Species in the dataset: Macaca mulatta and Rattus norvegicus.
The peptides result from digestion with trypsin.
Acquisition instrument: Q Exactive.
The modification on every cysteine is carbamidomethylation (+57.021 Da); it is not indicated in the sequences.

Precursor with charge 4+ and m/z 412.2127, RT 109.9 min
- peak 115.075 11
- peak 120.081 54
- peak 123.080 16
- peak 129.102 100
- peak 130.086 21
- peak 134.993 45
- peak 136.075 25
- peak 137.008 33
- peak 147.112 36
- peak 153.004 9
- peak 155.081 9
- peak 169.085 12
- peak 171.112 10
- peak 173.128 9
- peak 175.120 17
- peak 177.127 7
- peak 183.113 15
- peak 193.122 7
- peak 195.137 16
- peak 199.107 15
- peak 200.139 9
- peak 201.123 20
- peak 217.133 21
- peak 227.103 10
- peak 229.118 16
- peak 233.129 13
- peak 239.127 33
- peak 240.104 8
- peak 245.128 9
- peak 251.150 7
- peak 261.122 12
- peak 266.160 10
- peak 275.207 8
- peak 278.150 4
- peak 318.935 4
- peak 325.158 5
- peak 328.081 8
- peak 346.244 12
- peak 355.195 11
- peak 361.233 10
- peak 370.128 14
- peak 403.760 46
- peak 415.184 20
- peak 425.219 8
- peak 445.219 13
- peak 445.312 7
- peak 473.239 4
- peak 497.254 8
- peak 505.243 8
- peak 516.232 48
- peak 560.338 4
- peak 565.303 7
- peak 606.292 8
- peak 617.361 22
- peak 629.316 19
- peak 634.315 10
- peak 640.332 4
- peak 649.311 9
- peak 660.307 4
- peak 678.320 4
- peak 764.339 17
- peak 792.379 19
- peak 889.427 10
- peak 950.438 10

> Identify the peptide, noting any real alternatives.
{"IDPEKLSVDSHFMK": "99%"}

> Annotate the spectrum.
y1 at 147.112, y2 at 278.150, y3 at 425.219, y5 at 649.311, y5(2+) at 325.158, y6 at 764.339, y8 at 950.438, y12(3+) at 473.239, b2 at 229.118, y1-H2O at 129.102, y1-NH3 at 130.086, y2-NH3 at 261.122, b5-H2O at 565.303, a2 at 201.123, int. PEK at 355.195, immonium F at 120.081
Looks chimeric with: IKGEHPGLSIGDVAKK, charge 4, m/z 412.99; its peaks: y2 at 275.207, y3 at 346.244, y4 at 445.312, y5 at 560.338, y6 at 617.361